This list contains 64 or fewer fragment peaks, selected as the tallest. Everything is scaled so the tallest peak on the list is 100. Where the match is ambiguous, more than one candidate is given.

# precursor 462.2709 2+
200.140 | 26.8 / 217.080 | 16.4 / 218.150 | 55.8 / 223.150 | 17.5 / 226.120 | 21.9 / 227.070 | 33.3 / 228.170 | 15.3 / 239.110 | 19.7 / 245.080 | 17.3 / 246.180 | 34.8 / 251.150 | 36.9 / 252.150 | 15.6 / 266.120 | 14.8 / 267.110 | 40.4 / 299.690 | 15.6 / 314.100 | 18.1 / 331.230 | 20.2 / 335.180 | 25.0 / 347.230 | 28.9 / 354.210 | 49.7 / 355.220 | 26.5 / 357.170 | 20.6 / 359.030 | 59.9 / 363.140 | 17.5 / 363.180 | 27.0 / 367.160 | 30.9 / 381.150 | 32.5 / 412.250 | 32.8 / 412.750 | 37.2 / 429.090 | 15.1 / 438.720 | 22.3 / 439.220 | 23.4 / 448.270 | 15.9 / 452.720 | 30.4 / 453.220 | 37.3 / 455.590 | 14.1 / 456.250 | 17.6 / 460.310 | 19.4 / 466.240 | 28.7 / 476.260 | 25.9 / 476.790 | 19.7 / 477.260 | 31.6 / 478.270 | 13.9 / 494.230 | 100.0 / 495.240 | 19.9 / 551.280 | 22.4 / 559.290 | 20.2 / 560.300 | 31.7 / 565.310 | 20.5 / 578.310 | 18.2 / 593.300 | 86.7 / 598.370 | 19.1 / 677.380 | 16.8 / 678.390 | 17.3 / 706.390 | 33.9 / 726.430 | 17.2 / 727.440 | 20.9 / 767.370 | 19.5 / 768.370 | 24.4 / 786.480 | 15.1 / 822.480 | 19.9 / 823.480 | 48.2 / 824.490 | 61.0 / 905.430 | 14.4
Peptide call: HENIVIAK 98%
Elemental formula: C41H70N12O12; Mass error: +3.9 ppm; Backbone bonds with an ion: 6 of 7; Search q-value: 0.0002; Source protein: Protein disulfide-isomerase (P4hb, P04785); Residues: 419-426
Ion assignments: 218.15 -> y2, 331.23 -> y3, 786.48 -> y7, 267.11 -> b2, 381.15 -> b3, 494.23 -> b4, 593.30 -> b5, 706.39 -> b6, 200.14 -> y2-18, 363.14 -> b3-18, 239.11 -> a2, 466.24 -> a4, 565.31 -> a5, 678.39 -> a6

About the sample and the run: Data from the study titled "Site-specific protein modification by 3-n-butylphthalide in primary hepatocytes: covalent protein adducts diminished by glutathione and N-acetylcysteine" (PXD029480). Sample organism: Rattus norvegicus. Cleaved with trypsin. Mass spectrometer: Q Exactive HF-X.